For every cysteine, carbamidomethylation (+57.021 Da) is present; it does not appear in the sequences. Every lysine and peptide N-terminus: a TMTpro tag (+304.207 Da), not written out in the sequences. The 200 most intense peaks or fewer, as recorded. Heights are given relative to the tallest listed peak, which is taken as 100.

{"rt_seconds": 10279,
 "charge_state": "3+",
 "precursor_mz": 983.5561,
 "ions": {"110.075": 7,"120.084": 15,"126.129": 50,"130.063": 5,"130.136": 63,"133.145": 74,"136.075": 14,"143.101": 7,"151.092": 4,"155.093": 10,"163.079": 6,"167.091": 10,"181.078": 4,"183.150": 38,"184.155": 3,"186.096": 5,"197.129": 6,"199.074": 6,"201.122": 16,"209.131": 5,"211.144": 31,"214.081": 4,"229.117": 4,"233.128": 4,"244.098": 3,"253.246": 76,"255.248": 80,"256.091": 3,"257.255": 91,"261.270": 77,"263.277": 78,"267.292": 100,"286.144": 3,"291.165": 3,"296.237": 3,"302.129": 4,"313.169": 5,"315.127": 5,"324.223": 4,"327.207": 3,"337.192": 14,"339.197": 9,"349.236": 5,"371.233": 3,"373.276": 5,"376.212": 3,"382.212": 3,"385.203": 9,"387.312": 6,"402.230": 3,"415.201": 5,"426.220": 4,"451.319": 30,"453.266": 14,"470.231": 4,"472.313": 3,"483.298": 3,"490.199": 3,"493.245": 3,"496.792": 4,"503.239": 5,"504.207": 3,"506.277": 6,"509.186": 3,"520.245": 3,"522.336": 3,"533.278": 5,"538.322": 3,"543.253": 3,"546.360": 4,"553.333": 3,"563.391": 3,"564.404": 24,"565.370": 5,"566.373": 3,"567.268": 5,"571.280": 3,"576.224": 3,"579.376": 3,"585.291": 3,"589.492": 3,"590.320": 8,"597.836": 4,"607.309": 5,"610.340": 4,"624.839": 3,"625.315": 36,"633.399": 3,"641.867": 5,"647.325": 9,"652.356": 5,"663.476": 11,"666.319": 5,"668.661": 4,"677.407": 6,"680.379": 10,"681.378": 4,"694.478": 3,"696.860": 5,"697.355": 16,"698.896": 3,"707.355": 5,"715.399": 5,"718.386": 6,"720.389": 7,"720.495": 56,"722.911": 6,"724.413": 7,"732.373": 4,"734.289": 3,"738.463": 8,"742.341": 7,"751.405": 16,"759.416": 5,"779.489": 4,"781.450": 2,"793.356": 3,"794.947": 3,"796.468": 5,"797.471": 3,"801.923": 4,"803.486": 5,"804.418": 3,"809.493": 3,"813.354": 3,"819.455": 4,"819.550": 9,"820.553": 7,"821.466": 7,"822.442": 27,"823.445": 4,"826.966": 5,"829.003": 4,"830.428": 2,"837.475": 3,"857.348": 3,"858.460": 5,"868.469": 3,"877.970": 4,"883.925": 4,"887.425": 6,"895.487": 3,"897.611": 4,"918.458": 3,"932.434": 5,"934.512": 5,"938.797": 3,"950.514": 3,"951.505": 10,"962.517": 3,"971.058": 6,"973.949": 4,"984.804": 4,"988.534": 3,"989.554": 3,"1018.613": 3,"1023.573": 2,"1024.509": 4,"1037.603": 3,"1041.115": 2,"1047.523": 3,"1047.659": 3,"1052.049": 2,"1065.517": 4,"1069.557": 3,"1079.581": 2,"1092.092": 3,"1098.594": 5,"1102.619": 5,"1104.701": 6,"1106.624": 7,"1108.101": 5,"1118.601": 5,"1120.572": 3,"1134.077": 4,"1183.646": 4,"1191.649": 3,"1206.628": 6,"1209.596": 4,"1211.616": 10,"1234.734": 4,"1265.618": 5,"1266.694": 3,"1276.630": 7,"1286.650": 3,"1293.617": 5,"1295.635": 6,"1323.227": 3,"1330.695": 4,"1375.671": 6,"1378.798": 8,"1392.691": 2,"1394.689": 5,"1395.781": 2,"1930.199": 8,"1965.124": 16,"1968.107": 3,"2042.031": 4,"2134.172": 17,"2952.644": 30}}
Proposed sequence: NFNAAQDLDVPLLEGDLVGVIK [90%]
Mods: only the fixed ones
Elemental formula: C121[13C]14H220N28[15N]4O40
Calculated monoisotopic mass: 2947.6516 Da
Precursor error: -1.7 ppm
Backbone bonds with an ion: 14 of 21
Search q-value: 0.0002
Precursor neutral mass: 2947.646 Da
Order taken from the database: N1-N3, L8-D9, P11-E14, D16-L17
Peak assignments:
- 451.32: y1
- 564.40: y2
- 663.48: y3
- 720.50: y4
- 819.55: y5
- 1047.66: y7
- 1104.70: y8
- 680.38: b3
- 751.41: b4
- 822.44: b5
- 950.51: b6
- 1065.52: b7
- 1293.62: b9
- 1392.69: b10
- 1183.65: y20-NH3 2+
- 804.42: b5-H2O
- 1047.52: b7-H2O
- 1276.63: b9-NH3
- 1375.67: b10-NH3
- 538.32: a2
- 126.13: reporter ion
- 130.14: reporter ion
- 133.15: reporter ion
- 681.38: b3 13C
- 820.55: y5 13C
- 823.45: b5 13C

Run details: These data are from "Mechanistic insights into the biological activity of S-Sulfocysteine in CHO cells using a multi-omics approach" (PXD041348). This sample is of Cricetulus griseus origin. Sample details: run type: fraction series; strain: CHO-K1 GS; material: cells; extract: tryptic peptides, high pH reversed-phase fraction; fraction: fraction 3. Digested with trypsin. Measurements were performed with timsTOF Pro as the instrument.